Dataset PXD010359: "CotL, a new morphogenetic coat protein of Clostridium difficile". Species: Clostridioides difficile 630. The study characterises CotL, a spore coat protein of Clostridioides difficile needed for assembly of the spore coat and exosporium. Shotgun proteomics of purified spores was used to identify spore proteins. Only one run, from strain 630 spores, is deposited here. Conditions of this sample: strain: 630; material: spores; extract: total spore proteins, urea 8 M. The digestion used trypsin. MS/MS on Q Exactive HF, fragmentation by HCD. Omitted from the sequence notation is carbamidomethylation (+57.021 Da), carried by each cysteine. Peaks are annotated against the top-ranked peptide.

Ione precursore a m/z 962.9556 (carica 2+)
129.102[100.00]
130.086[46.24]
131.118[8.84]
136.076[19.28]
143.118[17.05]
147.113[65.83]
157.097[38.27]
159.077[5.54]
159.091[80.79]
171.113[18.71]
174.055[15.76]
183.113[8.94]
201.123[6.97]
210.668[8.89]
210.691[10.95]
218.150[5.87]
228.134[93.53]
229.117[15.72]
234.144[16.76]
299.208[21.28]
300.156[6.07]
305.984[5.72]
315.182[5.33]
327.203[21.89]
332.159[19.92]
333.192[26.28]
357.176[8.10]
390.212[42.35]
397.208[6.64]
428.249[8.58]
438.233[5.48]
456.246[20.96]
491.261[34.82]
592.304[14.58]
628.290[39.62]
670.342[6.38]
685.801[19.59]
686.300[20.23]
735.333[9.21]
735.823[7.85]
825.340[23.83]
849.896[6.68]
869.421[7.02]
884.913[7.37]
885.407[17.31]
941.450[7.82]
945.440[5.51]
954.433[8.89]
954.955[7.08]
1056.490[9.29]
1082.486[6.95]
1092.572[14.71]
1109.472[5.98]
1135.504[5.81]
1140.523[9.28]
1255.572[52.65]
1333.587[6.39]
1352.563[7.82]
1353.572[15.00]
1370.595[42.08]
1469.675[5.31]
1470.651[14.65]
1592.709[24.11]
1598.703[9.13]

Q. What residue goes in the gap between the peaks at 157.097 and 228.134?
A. Delta = 71.037; match: alanine (A) (residue mass 71.037).

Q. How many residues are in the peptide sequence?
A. The peptide is 17 residues long.

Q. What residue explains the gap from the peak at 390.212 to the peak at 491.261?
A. A difference of 101.049 is observed; it matches threonine (T), residue mass 101.048.

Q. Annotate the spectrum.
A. 129.102 -> a2, 130.086 -> y1-NH3, 136.076 -> imm(Y), 143.118 -> int(VA-CO), 147.113 -> y1, 157.097 -> b2, 159.077 -> int(TG), 159.091 -> imm(W), 171.113 -> int(VA), 201.123 -> int(VE-CO), 228.134 -> b3, 229.117 -> int(VE), 299.208 -> a4, 300.156 -> int(AVE), 315.182 -> y2-H2O, 327.203 -> b4, 333.192 -> y2, 390.212 -> y3, 428.249 -> a5, 438.233 -> b5-H2O, 456.246 -> b5, 491.261 -> y4, 592.304 -> y5, 628.290 -> y10(2+), 670.342 -> b7, 685.801 -> y11(2+), 686.300 -> y11(2+) M+1, 735.333 -> y12(2+), 869.421 -> y7, 884.913 -> y15(2+), 954.433 -> p-NH3(2+), 1056.490 -> b10, 1140.523 -> y9, 1255.572 -> y10, 1333.587 -> b12, 1352.563 -> y11-H2O, 1353.572 -> y11-NH3, 1370.595 -> y11, 1469.675 -> y12, 1592.709 -> b15, 1598.703 -> y13

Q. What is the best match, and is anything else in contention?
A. GVAVEVDDRDNYTTGWK, 99%

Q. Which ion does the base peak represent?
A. Peak m/z 129.102 -> a2: the first 2 residues (GV), charge 1+, minus CO.

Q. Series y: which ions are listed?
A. y1, y2, y3, y4, y5, y7, y9, y10, y11, y12, y13 and y15.

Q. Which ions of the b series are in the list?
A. b2, b3, b4, b5, b7, b10, b12 and b15.

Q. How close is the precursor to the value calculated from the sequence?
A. The theoretical m/z is 962.9554, which gives an error of +0.2 ppm.